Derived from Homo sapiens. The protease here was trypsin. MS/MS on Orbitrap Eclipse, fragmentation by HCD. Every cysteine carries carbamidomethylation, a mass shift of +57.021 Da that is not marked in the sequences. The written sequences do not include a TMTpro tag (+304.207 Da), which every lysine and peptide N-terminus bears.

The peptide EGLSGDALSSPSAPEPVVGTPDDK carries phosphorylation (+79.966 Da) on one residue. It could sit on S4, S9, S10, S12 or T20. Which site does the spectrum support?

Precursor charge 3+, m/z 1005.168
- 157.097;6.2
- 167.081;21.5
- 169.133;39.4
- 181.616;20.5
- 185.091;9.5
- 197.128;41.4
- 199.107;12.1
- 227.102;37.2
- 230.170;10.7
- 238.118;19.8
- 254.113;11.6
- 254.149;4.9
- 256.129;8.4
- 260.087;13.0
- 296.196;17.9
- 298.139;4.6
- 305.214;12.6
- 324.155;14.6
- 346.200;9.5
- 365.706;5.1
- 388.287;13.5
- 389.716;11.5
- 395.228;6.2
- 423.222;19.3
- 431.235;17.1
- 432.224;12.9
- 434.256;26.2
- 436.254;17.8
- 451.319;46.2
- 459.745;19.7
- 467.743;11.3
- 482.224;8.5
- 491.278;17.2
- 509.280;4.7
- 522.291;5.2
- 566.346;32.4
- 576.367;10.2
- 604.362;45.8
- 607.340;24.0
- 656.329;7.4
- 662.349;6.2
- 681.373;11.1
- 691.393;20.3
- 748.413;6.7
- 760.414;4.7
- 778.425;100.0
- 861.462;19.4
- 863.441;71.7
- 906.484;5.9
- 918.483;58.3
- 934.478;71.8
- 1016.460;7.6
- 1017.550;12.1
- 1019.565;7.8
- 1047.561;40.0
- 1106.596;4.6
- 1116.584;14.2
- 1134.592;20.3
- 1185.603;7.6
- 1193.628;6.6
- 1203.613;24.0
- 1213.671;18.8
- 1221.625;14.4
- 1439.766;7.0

With the modification on T20 there is a fit to y9++ at 656.329 and y6 at 1016.460; with it on S12 there is not. There is a fit between y9++ at 656.329, y6 at 1016.460 and b10 at 1221.625 and T20, and none between y9++ at 656.329, y6 at 1016.460 and b10 at 1221.625 and S10. When tested against y6 at 1016.460, b9 at 1134.592 and b10 at 1221.625, the placement at T20 holds and the placement at S9 does not. Result: site T20, EGLSGDALSSPSAPEPVVGT(ph)PDDK.

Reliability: high, 99%
Identified fragments: 451.319 [y1], 566.346 [y2], 681.373 [y3], 778.425 [y4], 389.716 [y4++], 1016.460 [y6], 656.329 [y9++], 434.256 [b1], 491.278 [b2], 604.362 [b3], 691.393 [b4], 748.413 [b5], 863.441 [b6], 934.478 [b7], 1047.561 [b8], 1134.592 [b9], 1221.625 [b10], 760.414 [y4-H2O], 861.462 [y5-H3PO4], 431.235 [y5-H3PO4++], 918.483 [y6-H3PO4], 459.745 [y6-H3PO4++], 1017.550 [y7-H3PO4], 509.280 [y7-H3PO4++], 1213.671 [y9-H3PO4], 607.340 [y9-H3PO4++], 1439.766 [y11-H3PO4], 1116.584 [b9-H2O], 1203.613 [b10-H2O], 576.367 [a3], 906.484 [a7], 1019.565 [a8], 1106.596 [a9], 1193.628 [a10], 157.097 [internal VG], 167.081 [internal SP-H2O], 169.133 [internal PV-CO], 185.091 [internal SP], 197.128 [internal PV], 199.107 [internal PE-CO], 227.102 [internal PE], 238.118 [internal PSA-H2O], 256.129 [internal PSA], 260.087 [internal SGD], 296.196 [internal PVV], 298.139 [internal APE], 324.155 [internal PEP], 423.222 [internal PEPV], 482.224 [internal PSAPE], 522.291 [internal PEPVV], 305.214 [intact tag]